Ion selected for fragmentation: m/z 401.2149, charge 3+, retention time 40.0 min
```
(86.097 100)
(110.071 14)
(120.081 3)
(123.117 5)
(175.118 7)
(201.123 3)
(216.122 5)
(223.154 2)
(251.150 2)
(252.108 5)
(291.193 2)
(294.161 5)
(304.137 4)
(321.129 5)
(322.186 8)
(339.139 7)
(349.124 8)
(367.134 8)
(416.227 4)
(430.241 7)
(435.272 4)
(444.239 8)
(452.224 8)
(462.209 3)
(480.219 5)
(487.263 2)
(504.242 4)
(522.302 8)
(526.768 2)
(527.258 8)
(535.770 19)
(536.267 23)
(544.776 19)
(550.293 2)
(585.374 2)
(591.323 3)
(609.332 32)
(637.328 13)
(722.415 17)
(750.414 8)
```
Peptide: LS[Formyl]NHISSLFR
Certainty: likely
Also possible: [Formyl]-LSNHISSLFR, unlikely
Same sequence; the site is what is uncertain.
Source protein: Glucose-6-phosphate 1-dehydrogenase (G6PD, P11413)
Peak identities (first sequence):
ion	m/z
immonium L/I	86.097
immonium H	110.071
immonium F	120.081
y1	175.118
a2	201.123
internal-HI-CO	223.154
internal-HI	251.150
internal-NH	252.108
y2	322.186
internal-S[Formyl]NH-H2O	349.124
internal-S[Formyl]NH	367.134
y7++	430.241
y3	435.272
a4	452.224
b4-H2O	462.209
b4	480.219
y8++	487.263
y4	522.302
y9-H2O++	535.770
y9-NH3++	536.267
y9++	544.776
y5-H2O	591.323
y5	609.332
y6	722.415

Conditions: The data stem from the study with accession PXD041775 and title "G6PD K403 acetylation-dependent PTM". Sample species: Homo sapiens. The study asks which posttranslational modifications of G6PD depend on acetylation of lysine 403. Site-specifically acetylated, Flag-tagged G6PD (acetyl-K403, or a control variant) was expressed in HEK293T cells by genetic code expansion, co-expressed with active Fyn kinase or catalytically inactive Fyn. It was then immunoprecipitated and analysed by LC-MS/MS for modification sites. Conditions of this sample: strain: HEK293T; material: immunoprecipitated Flag-tagged G6PD (gel band); extract: anti-Flag immunoprecipitation, in-gel tryptic digest. The digest was prepared with trypsin. Setup: Q Exactive, HCD.